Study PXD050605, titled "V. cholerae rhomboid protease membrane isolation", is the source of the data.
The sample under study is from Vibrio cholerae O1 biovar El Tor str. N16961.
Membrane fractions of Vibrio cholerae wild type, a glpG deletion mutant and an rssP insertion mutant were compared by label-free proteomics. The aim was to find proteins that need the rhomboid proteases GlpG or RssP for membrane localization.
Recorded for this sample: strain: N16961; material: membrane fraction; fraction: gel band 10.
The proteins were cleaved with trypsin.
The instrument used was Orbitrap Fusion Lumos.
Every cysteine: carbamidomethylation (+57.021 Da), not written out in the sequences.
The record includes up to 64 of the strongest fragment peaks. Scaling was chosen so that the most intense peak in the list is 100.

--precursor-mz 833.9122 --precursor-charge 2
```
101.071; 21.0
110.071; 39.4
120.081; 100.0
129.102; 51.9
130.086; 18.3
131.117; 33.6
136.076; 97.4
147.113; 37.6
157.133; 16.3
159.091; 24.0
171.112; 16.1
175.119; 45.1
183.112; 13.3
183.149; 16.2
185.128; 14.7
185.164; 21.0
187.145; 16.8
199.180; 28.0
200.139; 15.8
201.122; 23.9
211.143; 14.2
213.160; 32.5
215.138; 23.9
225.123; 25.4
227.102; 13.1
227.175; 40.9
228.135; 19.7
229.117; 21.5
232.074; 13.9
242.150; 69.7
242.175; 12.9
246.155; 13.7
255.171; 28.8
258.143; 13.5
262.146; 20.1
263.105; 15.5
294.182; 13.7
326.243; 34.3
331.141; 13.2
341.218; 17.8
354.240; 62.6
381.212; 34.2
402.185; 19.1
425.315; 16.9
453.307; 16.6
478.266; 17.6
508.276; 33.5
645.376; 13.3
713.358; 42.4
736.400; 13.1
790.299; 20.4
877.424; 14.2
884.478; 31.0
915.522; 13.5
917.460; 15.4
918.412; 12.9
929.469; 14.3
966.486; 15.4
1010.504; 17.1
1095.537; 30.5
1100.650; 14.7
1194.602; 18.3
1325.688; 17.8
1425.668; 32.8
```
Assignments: 147.113 [y1 +K]; 508.276 [y4 +FVD]; 736.400 [y6 +VE]; 966.486 [y8 +MV]; 1095.537 [y9 +E]; 1194.602 [y10 +V]; 1425.668 [y12 +CA]; 242.150 [b2 +LQ]; 402.185 [b3 +C]; 129.102 [y1-H2O]; 130.086 [y1-NH3]; 225.123 [b2-NH3]; 331.141 [int(CAV)]; 101.071 [imm(Q)]; 120.081 [imm(F)]
Sequence: LQCAVEMVVEFVDK
ID confidence: 0.99
Formula: C73H119N17O23S2 | Calculated mass: 1665.8106 Da | Share of listed intensity explained: 30% | Bonds covered: 8 of 13 | Protein match: ATP synthase subunit a (atpB, Q9KNG9) | Location: 72-85 | Organism: Vibrio cholerae | Order taken from the database: L1-Q2, M7-V8, V9-E10, F11-D13